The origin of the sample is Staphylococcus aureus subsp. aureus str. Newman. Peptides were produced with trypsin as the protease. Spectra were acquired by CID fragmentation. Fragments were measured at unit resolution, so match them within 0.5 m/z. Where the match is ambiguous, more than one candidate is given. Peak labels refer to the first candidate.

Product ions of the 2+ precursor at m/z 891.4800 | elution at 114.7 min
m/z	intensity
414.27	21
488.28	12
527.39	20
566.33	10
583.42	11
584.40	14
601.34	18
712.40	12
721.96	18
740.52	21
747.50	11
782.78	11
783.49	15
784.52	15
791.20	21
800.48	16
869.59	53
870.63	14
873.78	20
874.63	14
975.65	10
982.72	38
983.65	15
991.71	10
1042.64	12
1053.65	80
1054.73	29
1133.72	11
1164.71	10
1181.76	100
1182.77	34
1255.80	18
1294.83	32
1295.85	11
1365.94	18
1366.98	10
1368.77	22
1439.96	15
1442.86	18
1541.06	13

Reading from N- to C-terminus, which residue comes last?
K = lysine.

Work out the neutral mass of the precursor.
Using (m/z − 1.00728) × 2, the mass is 1780.945 Da.

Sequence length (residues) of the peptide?
Residues: 17.

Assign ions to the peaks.
y4 414.27; y5 527.39; y7 740.52; y8 869.59; y9 982.72; y10 1053.65; y11 1181.76; y12 1294.83; y13 1365.94; y14^2 747.50; y15^2 791.20; b5 488.28; b6 601.34; b8 800.48; b10 1042.64; b12 1255.80; b13 1368.77; b14 1439.96; y11-NH3 1164.71; b6-H2O 583.42; b6-NH3 584.40; b7-NH3 712.40; b8-NH3 783.49; y8+i 870.63; y9+i 983.65; y10+i 1054.73; y11+i 1182.77; y12+i 1295.85; y13+i 1366.98

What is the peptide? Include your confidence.
#1 SNSQAIQAIENVLATSK(+8) 0.99

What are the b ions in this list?
b5, b6, b8, b10, b12, b13 and b14.

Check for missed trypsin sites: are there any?
Count: 0.

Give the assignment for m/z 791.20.
m/z 791.20 is y15^2: the last 15 residues (SQAIQAIENVLATSK), charge 2+.

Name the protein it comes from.
Pyridoxamine 5'-phosphate oxidase N-terminal domain-containing protein (NWMN_2282, A0A0H3KET0), residues 2 to 18.